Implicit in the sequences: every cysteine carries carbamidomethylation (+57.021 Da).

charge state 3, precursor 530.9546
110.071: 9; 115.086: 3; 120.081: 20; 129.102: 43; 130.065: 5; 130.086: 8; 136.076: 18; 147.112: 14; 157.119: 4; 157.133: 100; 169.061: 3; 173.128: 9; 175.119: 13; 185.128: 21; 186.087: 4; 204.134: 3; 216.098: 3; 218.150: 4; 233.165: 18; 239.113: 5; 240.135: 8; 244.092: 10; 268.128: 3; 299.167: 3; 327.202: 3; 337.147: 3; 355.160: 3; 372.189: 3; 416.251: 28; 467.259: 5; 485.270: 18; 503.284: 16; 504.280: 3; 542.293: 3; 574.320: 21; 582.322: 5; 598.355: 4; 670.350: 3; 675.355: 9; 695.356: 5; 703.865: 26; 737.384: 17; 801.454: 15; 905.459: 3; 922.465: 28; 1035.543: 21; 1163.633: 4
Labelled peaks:
| m/z | ion |
|---|---|
| 157.13 | a2 |
| 129.10 | y1-18 |
| 922.47 | y9 |
| 416.25 | y4 |
| 703.87 | y13(2+) |
| 185.13 | b2 |
| 1035.54 | y10 |
| 574.32 | y6 |
| 485.27 | y5-18 |
| 136.08 | immonium Y |
| 737.38 | y7 |
| 503.28 | y5 |
| 147.11 | y1 |
| 244.09 | internal NE |
| 130.09 | y1-17 |
| 582.32 | y11(2+) |
| 695.36 | y13-17(2+) |
| 1163.63 | y11 |
| 186.09 | internal GQ |
| 218.15 | y2 |
| 299.17 | b3 |
| 216.10 | internal NE-28 |
| 372.19 | internal NEK |
Ranked matches:
1. AINEKLGQYASPTAK (confidence 99%)
Cleavages seen: 11 of 14
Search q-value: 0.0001
Order taken from the database: A1-I2, G7-Q8, P12-T13

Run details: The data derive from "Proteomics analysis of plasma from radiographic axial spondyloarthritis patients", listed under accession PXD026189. Organism(s): Homo sapiens. The sample: material: depleted plasma; time: baseline; treatment: none (pre-treatment); clinical group: axial spondyloarthritis, responder. Protein cleavage by trypsin. Run on Q Exactive HF.